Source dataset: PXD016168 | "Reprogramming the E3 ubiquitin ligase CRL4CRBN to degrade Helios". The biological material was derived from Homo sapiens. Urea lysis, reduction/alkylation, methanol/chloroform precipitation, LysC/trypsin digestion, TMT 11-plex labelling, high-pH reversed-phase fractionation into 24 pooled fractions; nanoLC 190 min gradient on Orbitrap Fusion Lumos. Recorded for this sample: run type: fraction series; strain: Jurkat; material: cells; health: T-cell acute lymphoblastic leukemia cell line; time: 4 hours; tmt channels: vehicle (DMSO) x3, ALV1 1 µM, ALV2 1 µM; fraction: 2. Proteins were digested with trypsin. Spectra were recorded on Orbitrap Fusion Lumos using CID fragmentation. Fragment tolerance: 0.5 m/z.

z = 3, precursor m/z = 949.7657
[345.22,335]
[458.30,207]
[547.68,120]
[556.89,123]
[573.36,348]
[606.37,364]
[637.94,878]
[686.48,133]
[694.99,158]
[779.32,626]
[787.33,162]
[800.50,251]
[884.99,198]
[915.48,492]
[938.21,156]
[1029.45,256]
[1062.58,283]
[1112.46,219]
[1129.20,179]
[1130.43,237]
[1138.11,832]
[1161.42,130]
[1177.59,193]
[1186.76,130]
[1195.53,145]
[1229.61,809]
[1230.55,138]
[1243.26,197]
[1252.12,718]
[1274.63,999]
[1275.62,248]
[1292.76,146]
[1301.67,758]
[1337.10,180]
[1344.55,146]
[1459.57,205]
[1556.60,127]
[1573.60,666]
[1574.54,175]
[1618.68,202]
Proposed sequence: [TMT6plex]-DGDFDYSTVDDNPDFDNLDIVAR (prob. 0.99)
Bond coverage: 16 of 22; From protein: Coiled-coil domain-containing protein 97 (CCDC97, Q96F63); Protein's organism: Homo sapiens; Observed mass: 2846.275 Da
Peak annotations: y(3)+ or b(1)+ = 345.22; y(4)+ = 458.30; y(5)+ = 573.36; y(11)++ = 637.94; y(6)+ = 686.48; y(12)++ = 694.99; b(5)+ = 779.32; b(12)++ = 787.33; y(7)+ = 800.50; y(8)+ = 915.48; b(7)+ = 1029.45; y(9)+ = 1062.58; b(8)-H2O+ = 1112.46; b(18)-H2O++ = 1129.20; b(8)+ = 1130.43; b(18)++ = 1138.11; y(10)+ = 1177.59; b(19)-H2O++ = 1186.76; b(19)++ = 1195.53; b(9)+ = 1229.61; b(9)+ M+1 = 1230.55; b(20)-H2O++ or y(22)-H2O++ = 1243.26; y(22)++ or b(20)++ = 1252.12; y(11)+ = 1274.63; y(11)+ M+1 = 1275.62; b(21)-H2O++ = 1292.76; b(21)++ = 1301.67; b(22)++ = 1337.10; b(10)+ = 1344.55; b(11)+ = 1459.57; b(12)-NH3+ = 1556.60; b(12)+ = 1573.60; b(12)+ M+1 = 1574.54; y(14)+ = 1618.68